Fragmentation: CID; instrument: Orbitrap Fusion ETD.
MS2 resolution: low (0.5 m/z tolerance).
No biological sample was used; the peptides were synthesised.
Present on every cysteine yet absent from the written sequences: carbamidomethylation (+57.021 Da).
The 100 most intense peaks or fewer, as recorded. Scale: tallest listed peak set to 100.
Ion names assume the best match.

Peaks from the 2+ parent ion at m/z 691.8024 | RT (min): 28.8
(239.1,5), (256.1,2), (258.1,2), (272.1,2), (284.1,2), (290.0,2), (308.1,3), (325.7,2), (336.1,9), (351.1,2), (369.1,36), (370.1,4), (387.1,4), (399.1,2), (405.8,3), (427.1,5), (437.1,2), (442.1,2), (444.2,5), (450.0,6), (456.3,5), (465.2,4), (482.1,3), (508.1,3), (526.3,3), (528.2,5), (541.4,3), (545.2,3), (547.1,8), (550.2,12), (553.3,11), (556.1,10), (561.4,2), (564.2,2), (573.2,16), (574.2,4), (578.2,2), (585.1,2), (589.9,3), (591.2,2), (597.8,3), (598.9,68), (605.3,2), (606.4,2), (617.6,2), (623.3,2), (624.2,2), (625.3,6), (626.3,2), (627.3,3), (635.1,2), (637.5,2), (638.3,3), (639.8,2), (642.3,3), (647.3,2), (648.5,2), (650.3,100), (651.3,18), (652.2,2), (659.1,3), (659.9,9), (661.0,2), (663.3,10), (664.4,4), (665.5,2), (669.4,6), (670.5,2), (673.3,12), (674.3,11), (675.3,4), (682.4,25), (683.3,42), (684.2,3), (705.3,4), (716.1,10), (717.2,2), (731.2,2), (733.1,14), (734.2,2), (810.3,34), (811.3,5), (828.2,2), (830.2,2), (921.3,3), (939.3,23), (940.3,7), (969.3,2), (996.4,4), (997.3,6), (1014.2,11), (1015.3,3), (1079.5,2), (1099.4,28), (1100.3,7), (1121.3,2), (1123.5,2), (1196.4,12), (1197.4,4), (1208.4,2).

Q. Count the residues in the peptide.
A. Residue count: 11.

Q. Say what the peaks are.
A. 272.1 [y(2) +PR] | 369.1 [y(3) +P] | 456.3 [y(4) +S] | 553.3 [y(5) +P] | 650.3 [y(6) +P] | 810.3 [y(7) +C] | 939.3 [y(8) +E] | 1099.4 [y(9) +C] | 550.2 [y(9) 2+] | 1196.4 [y(10) +P] | 598.9 [y(10) 2+] | 284.1 [b(2) +WP] | 444.2 [b(3) +C] | 573.2 [b(4) +E] | 733.1 [b(5) +C] | 830.2 [b(6) +P] | 1014.2 [b(8) +PS] | 1208.4 [b(10) +PP] | 351.1 [y(3)-H2O] | 921.3 [y(8)-H2O] | 556.1 [b(4)-NH3] | 716.1 [b(5)-NH3] | 545.2 [a(4)] | 370.1 [y(3) isotope] | 574.2 [b(4) isotope] | 651.3 [y(6) isotope] | 717.2 [b(5)-NH3 isotope] | 734.2 [b(5) isotope] | 811.3 [y(7) isotope] | 940.3 [y(8) isotope] | 1015.3 [b(8) isotope] | 1100.3 [y(9) isotope] | 1197.4 [y(10) isotope]

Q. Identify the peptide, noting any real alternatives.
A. WPCECPPSPPR
Posterior probability: 99%

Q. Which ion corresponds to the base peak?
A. The signal at m/z 650.3 is annotated y(6): the last 6 residues (PPSPPR), charge 1+.

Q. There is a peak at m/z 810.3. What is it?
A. The peak at m/z 810.3 is y(7): the last 7 residues (CPPSPPR), charge 1+.

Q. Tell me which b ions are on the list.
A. b2, b3, b4, b5, b6, b8 and b10.

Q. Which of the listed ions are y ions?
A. y2, y3, y4, y5, y6, y7, y8, y9 and y10.